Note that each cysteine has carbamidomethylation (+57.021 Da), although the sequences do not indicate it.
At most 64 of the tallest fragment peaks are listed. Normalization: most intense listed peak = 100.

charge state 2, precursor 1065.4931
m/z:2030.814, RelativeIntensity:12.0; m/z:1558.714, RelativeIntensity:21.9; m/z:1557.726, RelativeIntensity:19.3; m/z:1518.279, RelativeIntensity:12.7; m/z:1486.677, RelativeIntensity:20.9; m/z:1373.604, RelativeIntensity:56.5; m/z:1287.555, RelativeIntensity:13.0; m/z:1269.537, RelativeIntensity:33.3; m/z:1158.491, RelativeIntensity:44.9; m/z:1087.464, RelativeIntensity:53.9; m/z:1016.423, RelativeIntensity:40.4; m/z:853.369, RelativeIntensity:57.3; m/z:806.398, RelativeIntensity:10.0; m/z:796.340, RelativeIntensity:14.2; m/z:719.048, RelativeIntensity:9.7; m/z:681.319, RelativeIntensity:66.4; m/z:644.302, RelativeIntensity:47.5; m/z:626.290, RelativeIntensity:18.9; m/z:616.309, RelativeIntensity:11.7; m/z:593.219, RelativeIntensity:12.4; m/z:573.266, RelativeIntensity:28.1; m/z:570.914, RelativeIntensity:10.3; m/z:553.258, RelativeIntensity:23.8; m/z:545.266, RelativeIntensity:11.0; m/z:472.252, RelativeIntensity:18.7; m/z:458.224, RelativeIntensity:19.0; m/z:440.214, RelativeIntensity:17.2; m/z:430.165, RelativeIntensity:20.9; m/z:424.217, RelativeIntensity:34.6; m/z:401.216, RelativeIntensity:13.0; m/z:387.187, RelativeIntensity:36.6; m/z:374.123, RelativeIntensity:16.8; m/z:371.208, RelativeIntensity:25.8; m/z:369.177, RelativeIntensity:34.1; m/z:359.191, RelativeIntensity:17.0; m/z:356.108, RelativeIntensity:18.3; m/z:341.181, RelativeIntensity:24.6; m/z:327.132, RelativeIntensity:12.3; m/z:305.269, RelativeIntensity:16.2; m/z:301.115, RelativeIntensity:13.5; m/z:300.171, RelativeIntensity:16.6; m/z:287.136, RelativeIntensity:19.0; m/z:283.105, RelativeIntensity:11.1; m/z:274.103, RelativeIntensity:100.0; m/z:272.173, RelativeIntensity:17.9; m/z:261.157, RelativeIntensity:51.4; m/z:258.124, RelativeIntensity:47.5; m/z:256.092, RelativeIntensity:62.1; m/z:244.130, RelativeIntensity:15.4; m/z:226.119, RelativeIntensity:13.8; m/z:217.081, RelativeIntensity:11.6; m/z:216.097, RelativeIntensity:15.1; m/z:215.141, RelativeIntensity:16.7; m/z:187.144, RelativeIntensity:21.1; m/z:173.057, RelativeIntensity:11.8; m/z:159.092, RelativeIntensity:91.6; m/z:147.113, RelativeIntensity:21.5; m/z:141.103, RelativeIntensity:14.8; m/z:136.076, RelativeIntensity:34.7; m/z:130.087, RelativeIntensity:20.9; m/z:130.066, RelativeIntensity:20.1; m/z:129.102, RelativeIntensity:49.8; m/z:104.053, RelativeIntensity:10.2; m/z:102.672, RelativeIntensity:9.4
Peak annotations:
y1-H2O 129.102
y1-NH3 130.087
Imm-Y 136.076
y1 147.113
Imm-W 159.092
b2 173.057
int SQ 216.097
int DT 217.081
y2-NH3 244.130
b3-H2O 256.092
int WA 258.124
y2 261.157
b3 274.103
int SQA 287.136
int LW 300.171
int GN(deam)GA 301.115
a4 359.191
b4-H2O 369.177
int LWA 371.208
b4 387.187
int TLW 401.216
y3 424.217
int TLWA 472.252
y4 553.258
b5 573.266
a6 616.309
b6-H2O 626.290
b6 644.302
y6 681.319
y7 796.340
y8 853.369
y9 1016.423
y10 1087.464
y11 1158.491
y12-NH3 1269.537
y13 1373.604
y14 1486.677
y15 1557.726
Peptide: GDTLWAISQAAYGN(deam)GAEYNK - 99%
Modified residues: deamidation on N14 | Molecular formula: C94H136N24O33 | Mass error: +0.7 ppm | Share of listed intensity explained: 77% | Cleavages seen: 16 of 19 | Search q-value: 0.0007 | From protein: Potassium binding protein Kbp (lysM, Q0KCT9) | Protein positions: 121-140 | Protein's organism: Cupriavidus necator | Observed mass: 2128.972 Da | Residues the ladder does not order: G1-D2, S8-Q9, G15-A16

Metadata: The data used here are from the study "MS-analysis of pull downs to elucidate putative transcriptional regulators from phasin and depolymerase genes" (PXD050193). Sample organism: Cupriavidus necator H16. Conditions of this sample: strain: Re2058/pCB113 (derived from H16); material: promoter pull-down eluate from crude protein extract; medium: mineral salts medium with canola oil and urea; treatment: promoter DNA pull-down. The peptides result from digestion with trypsin. Tandem mass spectra were obtained on Q Exactive HF. Multiply charged fragments may be listed at their singly charged m/z, since the data were charge-deconvoluted.